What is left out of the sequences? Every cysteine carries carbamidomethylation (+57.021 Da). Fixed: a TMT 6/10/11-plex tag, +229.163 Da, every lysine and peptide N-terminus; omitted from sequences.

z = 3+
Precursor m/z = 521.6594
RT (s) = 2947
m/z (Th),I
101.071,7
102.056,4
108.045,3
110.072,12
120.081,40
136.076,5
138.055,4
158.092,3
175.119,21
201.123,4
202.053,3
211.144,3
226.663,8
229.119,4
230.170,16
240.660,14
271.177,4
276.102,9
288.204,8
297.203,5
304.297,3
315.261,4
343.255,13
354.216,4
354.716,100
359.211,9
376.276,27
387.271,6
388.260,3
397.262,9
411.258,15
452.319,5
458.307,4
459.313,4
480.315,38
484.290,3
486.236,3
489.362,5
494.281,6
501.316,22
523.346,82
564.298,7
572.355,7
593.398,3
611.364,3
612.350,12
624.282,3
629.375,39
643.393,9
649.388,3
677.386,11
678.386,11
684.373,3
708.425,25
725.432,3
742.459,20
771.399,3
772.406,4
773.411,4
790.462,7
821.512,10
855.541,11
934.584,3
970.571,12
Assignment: LHLDLLQNVLR - 0.99
Mods: only the fixed ones | Elemental formula: C68[13C]4H124N19[15N]O18 | Error: +3.6 ppm | Explained intensity: 58% | Residues whose order the peaks leave open: none
Fragment matches:
immonium Q 101.071
immonium H 110.072
y1-NH3 158.092
y1 175.119
internal LD-CO 201.123
internal LD 229.119
intact tag 230.170
b2^2+ 240.660
y2-NH3 271.177
y2 288.204
b3^2+ 297.203
a1 315.261
b1 343.255
b4^2+ 354.716
y3 387.271
b5^2+ 411.258
a2 452.319
b2 480.315
y4-NH3 484.290
y4 501.316
b3 593.398
y5-NH3 612.350
y5 629.375
b4 708.425
y6-NH3 725.432
y6 742.459
b5 821.512
y7 855.541
y8 970.571

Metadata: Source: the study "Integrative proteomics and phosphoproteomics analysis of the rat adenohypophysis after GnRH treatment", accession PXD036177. Biological source: Rattus norvegicus. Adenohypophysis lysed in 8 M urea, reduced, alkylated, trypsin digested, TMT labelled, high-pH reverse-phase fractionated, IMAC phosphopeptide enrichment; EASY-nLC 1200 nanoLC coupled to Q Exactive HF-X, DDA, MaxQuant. Experimental condition: material: adenohypophysis; multiplexed conditions: negative control and GnRH (gonadorelin) treated. For digestion, trypsin was used. Fragmentation type: HCD.